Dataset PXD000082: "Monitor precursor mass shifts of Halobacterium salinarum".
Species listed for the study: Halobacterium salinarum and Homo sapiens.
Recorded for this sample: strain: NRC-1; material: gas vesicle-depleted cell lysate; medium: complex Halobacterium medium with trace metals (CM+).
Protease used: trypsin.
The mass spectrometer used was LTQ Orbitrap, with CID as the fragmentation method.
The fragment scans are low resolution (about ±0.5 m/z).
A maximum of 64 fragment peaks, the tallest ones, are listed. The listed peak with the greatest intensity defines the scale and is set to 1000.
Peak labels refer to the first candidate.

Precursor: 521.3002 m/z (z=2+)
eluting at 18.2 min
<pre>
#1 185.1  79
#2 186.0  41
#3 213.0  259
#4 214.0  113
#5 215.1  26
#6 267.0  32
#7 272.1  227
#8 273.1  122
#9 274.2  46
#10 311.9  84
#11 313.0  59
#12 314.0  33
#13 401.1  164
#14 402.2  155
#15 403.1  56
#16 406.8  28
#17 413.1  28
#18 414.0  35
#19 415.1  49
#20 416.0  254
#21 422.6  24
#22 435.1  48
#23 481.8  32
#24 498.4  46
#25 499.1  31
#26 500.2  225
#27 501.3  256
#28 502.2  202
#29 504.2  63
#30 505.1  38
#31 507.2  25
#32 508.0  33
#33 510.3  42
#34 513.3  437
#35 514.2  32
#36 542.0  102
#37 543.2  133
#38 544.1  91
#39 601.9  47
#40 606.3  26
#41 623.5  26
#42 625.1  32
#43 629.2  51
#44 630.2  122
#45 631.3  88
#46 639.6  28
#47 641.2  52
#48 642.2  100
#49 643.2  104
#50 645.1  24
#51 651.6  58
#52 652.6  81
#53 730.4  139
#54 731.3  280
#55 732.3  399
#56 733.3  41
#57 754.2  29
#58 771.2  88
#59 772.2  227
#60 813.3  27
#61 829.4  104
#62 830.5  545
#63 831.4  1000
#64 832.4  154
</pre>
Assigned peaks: a2 = 185.1, b2 = 213.0, y2 = 272.1, b3 = 311.9, y3 = 401.1, b4 = 413.1, y4 = 500.2, b5 = 542.0, y5 = 629.2, b6 = 641.2, y6 = 730.4, y7 = 829.4
Candidate: VIVTEVEPR
Posterior probability: 0.99
Modifications: none | Explained intensity: 20% | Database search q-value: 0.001 | From protein: Adenosylhomocysteinase (ahcY, Q9HN50) | Residues: 240-248 | Termini: one end was not made by the enzyme